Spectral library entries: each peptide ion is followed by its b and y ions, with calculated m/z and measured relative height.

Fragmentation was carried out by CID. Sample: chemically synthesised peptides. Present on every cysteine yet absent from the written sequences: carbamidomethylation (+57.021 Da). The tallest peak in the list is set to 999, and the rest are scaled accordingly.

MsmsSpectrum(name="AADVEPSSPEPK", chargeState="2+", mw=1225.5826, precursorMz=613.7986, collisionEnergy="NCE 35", productMz=[244.166,258.108,357.177,371.193,470.261,485.248,486.219,542.761,557.293,578.280,583.272,644.325,670.304,741.378,757.336,854.389,870.420,969.489,983.432,1084.516], RelativeIntensity=[30,110,110,10,50,10,490,50,70,20,20,10,20,999,40,30,390,50,60,40], ion=["y2","b3","b4","y7^2","y4","y9^2","b5","y10^2","y5","y11^2","b6","y6","b7","y7","b8","b9","y8","y9","b10","y10"])

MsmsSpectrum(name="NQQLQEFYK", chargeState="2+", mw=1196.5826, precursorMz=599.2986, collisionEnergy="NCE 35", productMz=[243.109,310.176,371.167,457.245,478.248,484.251,542.277,586.287,612.310,714.346,741.353,827.430,888.421,955.488,1051.484], RelativeIntensity=[290,161,193,204,32,215,161,311,64,462,107,623,97,999,161], ion=["b2","y2","b3","y3","y7^2","b4","y8^2","y4","b5","y5","b6","y6","b7","y7","b8"])

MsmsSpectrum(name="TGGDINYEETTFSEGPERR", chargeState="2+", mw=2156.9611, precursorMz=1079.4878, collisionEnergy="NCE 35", productMz=[331.125,557.315,558.252,590.291,614.337,654.813,719.334,721.315,743.379,830.411,850.358,857.887,977.480,979.400,992.432,1000.453,1179.575,1181.496,1308.618,1544.639,1698.713], RelativeIntensity=[154,77,154,154,999,77,77,77,77,77,230,307,154,230,77,77,384,154,154,230,154], ion=["b4","y4","b6","y10^2","y5","y11^2","y12^2","b7","y6","y7","b8","y14^2","y8","b9","b18^2","y17^2","y10","b11","y11","b14","b16"])

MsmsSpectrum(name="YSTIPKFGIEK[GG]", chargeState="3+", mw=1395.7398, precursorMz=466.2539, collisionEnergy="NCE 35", productMz=[195.603,251.103,252.145,261.156,280.656,345.695,352.150,354.190,390.198,418.237,419.229,447.740,503.282,504.282,523.306,560.304,562.287,568.803,573.830,617.346,690.382,707.372,835.467,837.451,894.472,932.520], RelativeIntensity=[30,260,50,220,10,20,60,50,110,40,120,999,60,70,170,60,30,70,519,280,20,160,40,10,10,120], ion=["y2^2","b2","y3^2","y1","y4^2","b6^2","b3","y5^2","y2","y6^2","b7^2","b8^2","y3","b9^2","y8^2","y4","b5","b10^2","y9^2","y10^2","b6","y5","y6","b7","b8","y7"])

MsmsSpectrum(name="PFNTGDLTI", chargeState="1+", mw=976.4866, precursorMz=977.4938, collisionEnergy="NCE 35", productMz=[359.171,460.219,461.261,517.241,518.282,619.330,632.267,733.373,745.352,846.399,880.441], RelativeIntensity=[242,158,11,63,32,126,999,189,599,704,32], ion=["b3","b4","y4","b5","y5","y6","b6","y7","b7","b8","y8"])